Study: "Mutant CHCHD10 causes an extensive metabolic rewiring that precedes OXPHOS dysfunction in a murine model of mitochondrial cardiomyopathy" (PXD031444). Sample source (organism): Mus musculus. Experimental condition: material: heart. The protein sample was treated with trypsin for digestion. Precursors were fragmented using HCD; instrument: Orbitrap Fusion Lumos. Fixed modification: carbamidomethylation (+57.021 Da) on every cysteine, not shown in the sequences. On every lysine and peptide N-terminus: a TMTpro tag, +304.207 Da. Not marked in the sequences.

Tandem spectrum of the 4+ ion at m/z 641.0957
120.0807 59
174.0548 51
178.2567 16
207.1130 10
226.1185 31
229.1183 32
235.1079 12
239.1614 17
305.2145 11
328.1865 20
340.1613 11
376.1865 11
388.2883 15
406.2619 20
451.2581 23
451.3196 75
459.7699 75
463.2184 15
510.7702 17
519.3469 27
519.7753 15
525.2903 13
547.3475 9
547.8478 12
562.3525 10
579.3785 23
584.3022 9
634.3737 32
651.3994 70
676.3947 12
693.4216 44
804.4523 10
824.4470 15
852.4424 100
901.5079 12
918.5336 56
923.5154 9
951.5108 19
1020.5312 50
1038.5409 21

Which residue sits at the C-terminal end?
The residue is lysine (K).

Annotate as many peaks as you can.
120.0807 imm. F, 207.1130 SF-CO internal, 226.1185 PQ internal, 229.1183 ID internal, 235.1079 SF internal, 305.2145 intact tag, 328.1865 VEV internal, 340.1613 PQN internal, 376.1865 FVE internal, 406.2619 b1, 451.2581 y5-NH3 2+, 451.3196 y1, 459.7699 y5 2+, 463.2184 SFVE internal, 519.3469 b2, 525.2903 y6 2+, 562.3525 y2-NH3, 579.3785 y2, 634.3737 b3, 676.3947 y3-NH3, 693.4216 y3, 804.4523 y4-NH3, 824.4470 a4, 852.4424 b4, 901.5079 y5-NH3, 918.5336 y5, 923.5154 a5, 951.5108 b5, 1020.5312 b6-H2O, 1038.5409 b6

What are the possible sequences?
TIDW(+31.99)VSFVEVMPQNQK
ID confidence: strong, 90%

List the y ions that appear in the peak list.
y1, y2, y3, y5 and y6.